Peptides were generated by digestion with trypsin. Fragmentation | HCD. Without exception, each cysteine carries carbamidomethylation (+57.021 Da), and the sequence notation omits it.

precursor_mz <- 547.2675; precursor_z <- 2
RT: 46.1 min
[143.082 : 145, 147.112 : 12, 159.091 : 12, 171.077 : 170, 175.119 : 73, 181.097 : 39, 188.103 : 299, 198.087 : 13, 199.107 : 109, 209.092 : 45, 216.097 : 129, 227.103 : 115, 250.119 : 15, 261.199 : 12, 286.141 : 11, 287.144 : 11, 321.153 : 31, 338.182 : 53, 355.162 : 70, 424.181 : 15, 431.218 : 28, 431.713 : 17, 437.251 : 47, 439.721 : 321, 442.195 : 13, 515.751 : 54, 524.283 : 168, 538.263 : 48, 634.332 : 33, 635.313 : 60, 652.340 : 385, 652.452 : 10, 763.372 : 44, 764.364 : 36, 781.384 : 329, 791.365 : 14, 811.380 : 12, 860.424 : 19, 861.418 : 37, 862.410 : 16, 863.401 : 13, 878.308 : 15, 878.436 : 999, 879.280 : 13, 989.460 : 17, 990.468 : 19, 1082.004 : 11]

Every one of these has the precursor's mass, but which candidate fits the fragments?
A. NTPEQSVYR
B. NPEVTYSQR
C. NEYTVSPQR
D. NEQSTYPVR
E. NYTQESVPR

A

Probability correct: 99%
Assignments: 175.119 (y1), 181.097 (internal-TP-H2O), 188.103 (a2), 198.087 (b2-H2O), 199.107 (internal-TP), 209.092 (internal-PE-H2O), 216.097 (b2), 227.103 (internal-PE), 321.153 (y2-NH3), 338.182 (y2), 355.162 (internal-PEQ), 424.181 (b4-H2O), 437.251 (y3), 439.721 (y7++), 442.195 (b4), 524.283 (y4), 538.263 (precursor-H2O++), 634.332 (y5-H2O), 635.313 (y5-NH3), 652.340 (y5), 763.372 (y6-H2O), 764.364 (y6-NH3), 781.384 (y6), 860.424 (y7-H2O), 878.436 (y7)